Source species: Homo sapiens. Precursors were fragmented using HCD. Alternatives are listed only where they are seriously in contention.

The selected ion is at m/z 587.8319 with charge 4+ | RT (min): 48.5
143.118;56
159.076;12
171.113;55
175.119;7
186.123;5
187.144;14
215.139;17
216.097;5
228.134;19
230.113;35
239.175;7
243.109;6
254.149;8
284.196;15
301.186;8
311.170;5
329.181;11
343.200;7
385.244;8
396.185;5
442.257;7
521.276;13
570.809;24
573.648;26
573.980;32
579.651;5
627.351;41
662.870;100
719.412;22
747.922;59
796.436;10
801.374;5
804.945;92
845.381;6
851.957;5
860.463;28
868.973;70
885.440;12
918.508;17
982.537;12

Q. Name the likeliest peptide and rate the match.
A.
- AVLTGAVQNGLALVRPPGHHGQR (prob. 99%)

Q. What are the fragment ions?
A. y12 2+ (662.870), y15 2+ (804.945), y16 2+ (868.973), y14 2+ (747.922), a2 (143.118), b2 (171.113), y11 2+ (627.351), internal TGA (230.113), y16-NH3 2+ (860.463), y10 2+ (570.809), y13 2+ (719.412), internal VQ (228.134), internal LT (215.139), y17 2+ (918.508), b3 (284.196), internal LT-CO (187.144), y9 2+ (521.276), y19 2+ (982.537), internal TG (159.076), y8 (885.440), internal TGAV (329.181), y15-NH3 2+ (796.436), b4 (385.244), internal LTGA (343.200), y1 (175.119), internal QN (243.109), y16 3+ (579.651)

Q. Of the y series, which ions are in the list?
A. y1, y8, y9, y10, y11, y12, y13, y14, y15, y16, y17 and y19.

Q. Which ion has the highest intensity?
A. Ion: y12 2+. m/z: 662.870. Corresponds to the last 12 residues (ALVRPPGHHGQR), charge 2+.

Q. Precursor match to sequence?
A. The error is 0.0 ppm, given a calculated m/z of 587.8319.